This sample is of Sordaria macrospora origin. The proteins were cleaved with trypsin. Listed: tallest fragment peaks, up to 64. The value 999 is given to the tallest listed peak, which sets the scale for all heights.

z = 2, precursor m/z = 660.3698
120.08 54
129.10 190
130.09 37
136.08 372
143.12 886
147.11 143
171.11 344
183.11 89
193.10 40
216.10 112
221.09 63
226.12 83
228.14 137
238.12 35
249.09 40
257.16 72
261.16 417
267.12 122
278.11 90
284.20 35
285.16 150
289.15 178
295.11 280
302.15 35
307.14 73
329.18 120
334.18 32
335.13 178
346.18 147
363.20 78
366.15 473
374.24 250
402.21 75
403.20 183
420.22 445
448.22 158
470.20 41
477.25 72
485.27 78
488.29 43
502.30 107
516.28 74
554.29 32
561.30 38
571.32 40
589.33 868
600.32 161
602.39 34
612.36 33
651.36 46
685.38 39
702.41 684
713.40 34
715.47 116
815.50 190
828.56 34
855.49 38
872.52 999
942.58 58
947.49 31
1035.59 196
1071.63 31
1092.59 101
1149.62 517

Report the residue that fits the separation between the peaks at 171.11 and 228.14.
The two peaks differ by 57.03; this matches glycine (G), residue mass 57.02.

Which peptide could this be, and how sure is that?
GLGGYGLISQLNK
Estimated probability: 99%

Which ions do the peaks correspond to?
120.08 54 ?
129.10 190 y1-H2O
130.09 37 y1-NH3
136.08 372 Imm-Y
143.12 886 a2
147.11 143 y1
171.11 344 b2
183.11 89 ?
193.10 40 int. GY-CO
216.10 112 int. SQ
221.09 63 int. GY
226.12 83 ?
228.14 137 b3
238.12 35 ?
249.09 40 ?
257.16 72 a4
261.16 417 y2
267.12 122 ?
278.11 90 int. GGY
284.20 35 int. GLI
285.16 150 b4
289.15 178 ?
295.11 280 ?
302.15 35 ?
307.14 73 ?
329.18 120 int. ISQ
334.18 32 int. YGL
335.13 178 int. GGYG
346.18 147 ?
363.20 78 ?
366.15 473 ?
374.24 250 y3
402.21 75 ?
403.20 183 ?
420.22 445 a5
448.22 158 b5
470.20 41 ?
477.25 72 ?
485.27 78 y4-NH3
488.29 43 ?
502.30 107 y4
516.28 74 ?
554.29 32 ?
561.30 38 ?
571.32 40 y5-H2O
589.33 868 y5
600.32 161 b7-H2O
602.39 34 ?
612.36 33 ?
651.36 46 parent-H2O^2+
685.38 39 y6-NH3
702.41 684 y6
713.40 34 b8-H2O
715.47 116 ?
815.50 190 y7
828.56 34 ?
855.49 38 y8-NH3
872.52 999 y8
942.58 58 ?
947.49 31 ?
1035.59 196 ?
1071.63 31 ?
1092.59 101 ?
1149.62 517 y11

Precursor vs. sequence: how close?
The expected m/z is 660.3695, making the error +0.4 ppm.

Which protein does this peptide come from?
Uncharacterized protein (SMACR_02488, A0A8S8ZMZ2), residues 436 to 448.